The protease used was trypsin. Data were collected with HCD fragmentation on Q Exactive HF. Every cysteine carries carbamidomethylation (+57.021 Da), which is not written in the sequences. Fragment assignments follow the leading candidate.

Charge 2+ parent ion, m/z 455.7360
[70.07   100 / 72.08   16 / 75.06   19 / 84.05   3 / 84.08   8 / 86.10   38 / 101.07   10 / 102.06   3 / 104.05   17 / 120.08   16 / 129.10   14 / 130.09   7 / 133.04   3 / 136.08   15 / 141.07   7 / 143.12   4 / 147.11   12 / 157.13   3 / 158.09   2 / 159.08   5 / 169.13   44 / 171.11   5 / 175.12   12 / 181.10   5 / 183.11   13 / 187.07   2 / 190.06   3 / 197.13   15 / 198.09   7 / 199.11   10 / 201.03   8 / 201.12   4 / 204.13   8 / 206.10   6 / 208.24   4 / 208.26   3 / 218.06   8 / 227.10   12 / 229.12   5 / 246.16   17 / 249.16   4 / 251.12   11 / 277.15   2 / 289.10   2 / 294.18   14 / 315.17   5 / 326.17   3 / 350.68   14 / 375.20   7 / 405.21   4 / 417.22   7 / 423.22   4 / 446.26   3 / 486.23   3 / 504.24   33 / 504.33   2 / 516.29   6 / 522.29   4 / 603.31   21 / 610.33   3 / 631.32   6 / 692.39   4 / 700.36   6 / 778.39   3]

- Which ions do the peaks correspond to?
  175.12 y(1), 246.16 y(2), 375.20 y(3), 504.24 y(4), 603.31 y(5), 700.36 y(6), 350.68 y(6) 2+, 158.09 y(1)-NH3, 486.23 y(4)-H2O, 84.05 a(1), 183.11 a(2), 326.17 internal PVE, 70.07 immonium P, 72.08 immonium V, 101.07 immonium Q, 102.06 immonium E

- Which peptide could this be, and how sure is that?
  [-17.0265]-QVPVEEAR
Posterior probability: 99%

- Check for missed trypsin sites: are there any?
  Zero missed sites.

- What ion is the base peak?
  What appears at m/z 70.07 is immonium P, namely the immonium ion of proline.

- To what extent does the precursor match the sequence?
  Against the calculated m/z of 455.7351, the error is +2.0 ppm.

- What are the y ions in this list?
  y1, y2, y3, y4, y5 and y6.